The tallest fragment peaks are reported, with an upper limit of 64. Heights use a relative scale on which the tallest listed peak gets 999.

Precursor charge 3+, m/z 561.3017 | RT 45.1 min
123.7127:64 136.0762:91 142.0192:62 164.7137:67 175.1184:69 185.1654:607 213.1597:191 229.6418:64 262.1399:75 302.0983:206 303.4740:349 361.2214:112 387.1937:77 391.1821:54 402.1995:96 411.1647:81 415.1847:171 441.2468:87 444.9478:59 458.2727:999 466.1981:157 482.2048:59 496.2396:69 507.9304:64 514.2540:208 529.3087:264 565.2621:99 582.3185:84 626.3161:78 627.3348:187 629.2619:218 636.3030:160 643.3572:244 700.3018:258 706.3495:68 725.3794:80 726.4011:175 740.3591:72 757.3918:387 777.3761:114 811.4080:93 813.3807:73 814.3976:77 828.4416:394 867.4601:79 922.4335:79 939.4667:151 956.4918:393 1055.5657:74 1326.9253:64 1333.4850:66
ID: VIGEDLVQANNAPSVR [99%]
Modifications: none; Chemical formula: C71H120N22O25; Explained intensity: 65%; Cleavages seen: 11 of 15; Protein match: Dipeptidase B, isoform A (Dip-B, Q9VFQ9); Organism: Drosophila melanogaster; Precursor neutral mass: 1680.883 Da; Order taken from the database: V1-I2, G3-D5, S14-V15
Peak assignments: 458.2727 y4+, 185.1654 a2+, 828.4416 y8+, 956.4918 y9+, 757.3918 y7+, 529.3087 y5+, 643.3572 y6+, 514.2540 b5+, 302.0983 int. GED, 213.1597 b2+, 627.3348 b6+, 726.4011 b7+, 415.1847 int. IGED, 939.4667 y9-NH3+, 361.2214 y3+, 811.4080 y8-NH3+, 441.2468 y4-NH3+, 626.3161 y6-NH3+, 1055.5657 y10+, 740.3591 y7-NH3+, 175.1184 y1+, 496.2396 b5-H2O+, 229.6418 y4++
Looks chimeric with: VINEPTAAALAYGM(ox)DK (3+, m/z 560.61): 262.1399 y2+, 466.1981 y4+, 629.2619 y5+, 700.3018 y6+, 725.3794 b7+, 813.3807 y7+, 867.4601 b9+

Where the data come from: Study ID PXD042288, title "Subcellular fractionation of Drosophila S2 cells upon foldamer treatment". The biological material was derived from Drosophila melanogaster. Sample conditions: material: cultured cells; medium: Schneider's Drosophila medium; time: 48 h. Digestion: trypsin. Instrument and fragmentation method: Q Exactive HF, HCD.